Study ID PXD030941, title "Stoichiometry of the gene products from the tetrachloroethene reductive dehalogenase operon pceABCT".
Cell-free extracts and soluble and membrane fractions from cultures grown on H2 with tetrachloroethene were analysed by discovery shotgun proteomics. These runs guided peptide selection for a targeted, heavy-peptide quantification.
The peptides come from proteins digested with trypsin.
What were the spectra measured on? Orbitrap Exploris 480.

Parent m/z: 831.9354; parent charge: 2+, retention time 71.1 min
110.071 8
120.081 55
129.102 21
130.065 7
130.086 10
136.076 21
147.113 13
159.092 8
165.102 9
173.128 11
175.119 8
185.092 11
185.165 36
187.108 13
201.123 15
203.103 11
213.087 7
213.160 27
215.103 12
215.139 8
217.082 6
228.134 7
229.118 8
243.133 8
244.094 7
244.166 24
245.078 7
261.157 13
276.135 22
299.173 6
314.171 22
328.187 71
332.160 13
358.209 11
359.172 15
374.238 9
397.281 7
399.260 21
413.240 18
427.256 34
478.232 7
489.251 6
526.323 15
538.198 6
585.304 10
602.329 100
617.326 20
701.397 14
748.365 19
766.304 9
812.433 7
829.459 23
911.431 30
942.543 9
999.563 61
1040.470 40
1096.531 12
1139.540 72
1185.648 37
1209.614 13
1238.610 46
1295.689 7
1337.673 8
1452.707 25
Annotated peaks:
y1+: 147.113
y2+: 244.166
y3+: 358.209
y5+: 602.329
y6+: 701.397
y7+: 829.459
y8+: 942.543
y9+: 999.563
y10+: 1185.648
b2+: 203.103
b4+: 478.232
y1-H2O+: 129.102
y1-NH3+: 130.086
y5-NH3+: 585.304
y7-NH3+: 812.433
b2-H2O+: 185.092
b3-H2O+: 332.160
internal GIQ: 299.173
internal PFN: 359.172
Imm-F: 120.081
Imm-W: 159.092
Rank 1: TTFQWGIQVPFNPK - very high, 99%
Backbone bonds with an ion: 10 of 13
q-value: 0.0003
Residues the ladder does not order: F3-Q4, P10-F11